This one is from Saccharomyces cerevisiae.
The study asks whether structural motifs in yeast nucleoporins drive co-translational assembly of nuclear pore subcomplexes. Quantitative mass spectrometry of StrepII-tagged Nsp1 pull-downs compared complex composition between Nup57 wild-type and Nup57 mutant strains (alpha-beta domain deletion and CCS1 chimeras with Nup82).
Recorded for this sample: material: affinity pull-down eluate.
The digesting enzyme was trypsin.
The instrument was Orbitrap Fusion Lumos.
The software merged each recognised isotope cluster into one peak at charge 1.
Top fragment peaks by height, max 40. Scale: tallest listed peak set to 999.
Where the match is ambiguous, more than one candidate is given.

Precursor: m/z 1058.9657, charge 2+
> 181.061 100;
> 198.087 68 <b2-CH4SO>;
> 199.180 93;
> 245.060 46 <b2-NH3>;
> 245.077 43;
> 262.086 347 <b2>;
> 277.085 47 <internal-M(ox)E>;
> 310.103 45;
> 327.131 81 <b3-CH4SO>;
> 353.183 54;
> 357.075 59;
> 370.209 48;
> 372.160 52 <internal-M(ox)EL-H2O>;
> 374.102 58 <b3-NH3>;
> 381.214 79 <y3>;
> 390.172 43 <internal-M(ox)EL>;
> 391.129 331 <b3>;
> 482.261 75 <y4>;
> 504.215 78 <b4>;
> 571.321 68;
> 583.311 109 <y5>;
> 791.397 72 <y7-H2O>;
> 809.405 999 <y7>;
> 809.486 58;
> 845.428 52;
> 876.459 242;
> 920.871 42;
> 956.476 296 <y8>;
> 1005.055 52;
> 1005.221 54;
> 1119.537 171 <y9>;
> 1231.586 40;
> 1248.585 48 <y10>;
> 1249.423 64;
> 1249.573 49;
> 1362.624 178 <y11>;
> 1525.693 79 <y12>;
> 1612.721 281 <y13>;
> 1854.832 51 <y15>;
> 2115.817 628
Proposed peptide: NM(ox)ELSYNEYFPETTSFK selected as M+1
Posterior probability: 0.90
PTMs: oxidation on M2 | Theoretical neutral mass: 2114.9143 Da | Cleavages seen: 12 of 16